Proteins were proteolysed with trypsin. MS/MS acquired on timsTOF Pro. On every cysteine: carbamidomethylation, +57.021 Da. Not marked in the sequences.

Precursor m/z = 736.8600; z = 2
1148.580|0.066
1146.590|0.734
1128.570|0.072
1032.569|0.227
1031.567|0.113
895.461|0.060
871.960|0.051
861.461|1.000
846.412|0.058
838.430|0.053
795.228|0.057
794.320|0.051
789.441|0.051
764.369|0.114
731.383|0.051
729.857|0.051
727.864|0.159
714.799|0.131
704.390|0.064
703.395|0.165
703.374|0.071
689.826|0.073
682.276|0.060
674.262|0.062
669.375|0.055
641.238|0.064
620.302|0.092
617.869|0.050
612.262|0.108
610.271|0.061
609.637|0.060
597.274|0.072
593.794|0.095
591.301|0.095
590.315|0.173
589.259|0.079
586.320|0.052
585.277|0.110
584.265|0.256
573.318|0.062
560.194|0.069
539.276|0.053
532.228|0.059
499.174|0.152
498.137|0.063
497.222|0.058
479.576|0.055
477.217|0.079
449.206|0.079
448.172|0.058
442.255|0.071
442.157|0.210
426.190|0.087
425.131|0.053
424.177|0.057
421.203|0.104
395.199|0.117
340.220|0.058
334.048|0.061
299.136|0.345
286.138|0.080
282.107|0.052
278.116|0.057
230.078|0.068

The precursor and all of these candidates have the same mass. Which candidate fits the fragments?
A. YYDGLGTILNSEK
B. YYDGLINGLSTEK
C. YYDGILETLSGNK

A

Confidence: confident, 99%
Marked peaks:
internal-DGL 286.138
a2 299.136
b3 442.157
b4 499.174
a5 584.265
y5 590.315
b5 612.262
y6 703.395
prec-H2O++ 727.864
y8 861.461
y10 1031.567
y11-H2O 1128.570
y11 1146.590